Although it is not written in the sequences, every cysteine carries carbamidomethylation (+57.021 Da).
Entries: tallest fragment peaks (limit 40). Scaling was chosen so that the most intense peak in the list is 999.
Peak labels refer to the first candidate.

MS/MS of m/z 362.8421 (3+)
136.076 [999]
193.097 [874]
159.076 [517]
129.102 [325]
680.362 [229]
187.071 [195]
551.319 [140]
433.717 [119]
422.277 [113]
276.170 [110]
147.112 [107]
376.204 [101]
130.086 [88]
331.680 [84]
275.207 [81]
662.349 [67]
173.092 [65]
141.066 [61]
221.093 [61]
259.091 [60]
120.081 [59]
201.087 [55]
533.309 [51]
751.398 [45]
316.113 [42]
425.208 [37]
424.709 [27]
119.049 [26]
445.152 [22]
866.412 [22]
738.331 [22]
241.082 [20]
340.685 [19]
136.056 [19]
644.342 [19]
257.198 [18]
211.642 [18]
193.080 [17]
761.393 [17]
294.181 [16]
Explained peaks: 147.112 [y1 +K] | 275.207 [y2 +K] | 422.277 [y3 +F] | 211.642 [y3²⁺] | 551.319 [y4 +E] | 680.362 [y5 +E] | 340.685 [y5²⁺] | 751.398 [y6 +A] | 376.204 [y6²⁺] | 433.717 [y7²⁺ +D] | 221.093 [b2 +GY] | 129.102 [y1-H2O] | 130.086 [y1-NH3] | 257.198 [y2-H2O] | 533.309 [y4-H2O] | 662.349 [y5-H2O] | 331.680 [y5-H2O²⁺] | 424.709 [y7-H2O²⁺] | 425.208 [y7-NH3²⁺] | 193.097 [a2] | 159.076 [int(DA-CO)] | 173.092 [int(AE-CO)] | 187.071 [int(DA)] | 201.087 [int(AE)] | 241.082 [int(EE-H2O)] | 259.091 [int(EE)] | 276.170 [int(FK)] | 316.113 [int(DAE)] | 120.081 [imm F] | 136.076 [imm Y]
Top hit: GYDAEEFKK (99%)
Mods: none
Calculated mass: 1085.5029 Da
Order not shown by the fragments: G1-Y2

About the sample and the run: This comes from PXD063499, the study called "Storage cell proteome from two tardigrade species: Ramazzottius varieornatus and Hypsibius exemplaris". Organisms in this study: Ramazzottius varieornatus and Hypsibius exemplaris. Storage cells from 100 starved adults per replicate isolated in HBSS, filtered (35 µm), processed with iST kit (lysis, trypsin digestion); nanoLC C18 120 min gradient, Orbitrap Exploris 480 with FAIMS (CV -45/-60), DDA HCD. Sample details: material: storage cells; treatment: starved 48 h. Digested with trypsin. Fragment spectra were generated by HCD and measured on Orbitrap Exploris 480.